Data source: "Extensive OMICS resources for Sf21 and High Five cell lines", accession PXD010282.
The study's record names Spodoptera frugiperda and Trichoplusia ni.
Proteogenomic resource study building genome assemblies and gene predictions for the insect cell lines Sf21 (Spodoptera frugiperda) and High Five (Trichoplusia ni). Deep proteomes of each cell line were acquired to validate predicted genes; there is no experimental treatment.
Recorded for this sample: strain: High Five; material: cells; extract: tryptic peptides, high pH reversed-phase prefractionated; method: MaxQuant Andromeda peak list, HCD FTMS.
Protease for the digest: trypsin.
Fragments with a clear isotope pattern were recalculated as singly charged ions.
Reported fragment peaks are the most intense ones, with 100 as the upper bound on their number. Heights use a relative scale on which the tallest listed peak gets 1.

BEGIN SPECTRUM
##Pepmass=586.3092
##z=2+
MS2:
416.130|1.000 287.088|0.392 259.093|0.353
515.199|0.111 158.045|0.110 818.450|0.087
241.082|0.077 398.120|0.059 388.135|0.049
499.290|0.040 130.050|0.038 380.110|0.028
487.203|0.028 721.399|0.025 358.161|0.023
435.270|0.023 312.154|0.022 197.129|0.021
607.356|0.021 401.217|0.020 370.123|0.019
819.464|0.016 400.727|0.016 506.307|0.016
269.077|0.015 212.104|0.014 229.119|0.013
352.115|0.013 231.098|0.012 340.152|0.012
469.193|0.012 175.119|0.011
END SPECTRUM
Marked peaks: 175.119 y(1) +R; 435.270 y(3) +FL; 506.307 y(4) +A; 607.356 y(5) +T; 721.399 y(6) +N; 818.450 y(7) +P; 400.727 y(7)-H2O++; 401.217 y(7)-NH3++; 197.129 a(2)
Best hit: [Gln->pyro-Glu]-QIEPNTAFLR
Reliability: highly likely
Runners-up: none found
Modified residues: cyclisation to pyroglutamate on the N-terminus; Chemical formula: C53H82N14O16; Calculated monoisotopic mass: 1170.6033 Da; Mass error: +0.4 ppm; Explained intensity: 9%; Bond coverage: 6 of 9; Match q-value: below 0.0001